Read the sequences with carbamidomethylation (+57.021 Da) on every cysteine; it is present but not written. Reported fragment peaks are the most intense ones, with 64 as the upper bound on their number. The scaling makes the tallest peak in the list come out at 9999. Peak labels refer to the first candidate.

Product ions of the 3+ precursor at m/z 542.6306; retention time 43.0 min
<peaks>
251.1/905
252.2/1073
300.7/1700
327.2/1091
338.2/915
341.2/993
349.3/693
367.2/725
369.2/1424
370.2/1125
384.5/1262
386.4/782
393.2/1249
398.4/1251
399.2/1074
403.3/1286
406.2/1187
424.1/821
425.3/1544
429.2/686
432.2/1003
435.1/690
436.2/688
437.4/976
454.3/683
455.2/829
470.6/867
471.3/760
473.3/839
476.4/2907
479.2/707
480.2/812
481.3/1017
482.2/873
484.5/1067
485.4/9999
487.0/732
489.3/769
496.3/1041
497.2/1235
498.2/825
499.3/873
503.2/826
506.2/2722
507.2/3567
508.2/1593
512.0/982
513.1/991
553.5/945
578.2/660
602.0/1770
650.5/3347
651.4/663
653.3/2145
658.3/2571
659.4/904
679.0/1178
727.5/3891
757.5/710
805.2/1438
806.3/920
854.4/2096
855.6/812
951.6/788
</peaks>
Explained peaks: b4 (327.2), b8 2+ (338.2), b5-H2O (406.2), b5 (424.1), y4 (432.2), b10 2+ (435.1), y9 2+ (476.4), b6-H2O (503.2), y11 2+ (553.5), b7 (578.2), y12 2+ (602.0), y13 2+ (650.5), y6 (658.3), y6 13C (659.4), y14 2+ (679.0), y15 2+ (727.5), y7 (757.5), y8 (854.4), y8 13C (855.6), y9 (951.6)
First choice: GDPGPPGPPPVILPGMK 0.99
Calculated mass: 1624.8647 Da; Error: +3.2 ppm; Backbone bonds with an ion: 11 of 16; Protein's organism: Homo sapiens; Order not shown by the fragments: G1-D2, P14-K17

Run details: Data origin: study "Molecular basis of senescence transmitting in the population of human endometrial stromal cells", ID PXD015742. The sample originates from Homo sapiens. The sample: strain: endometrial stromal cells from menstrual blood; material: conditioned medium (secretome); treatment: sublethal H2O2 oxidative stress (senescent); time: 7 days after oxidative stress; medium: serum-free DMEM/F12, 16 h conditioning. Proteins were subjected to digestion with trypsin. What were the spectra measured on? LTQ Orbitrap Velos. Fragment m/z values are accurate only to about 0.5.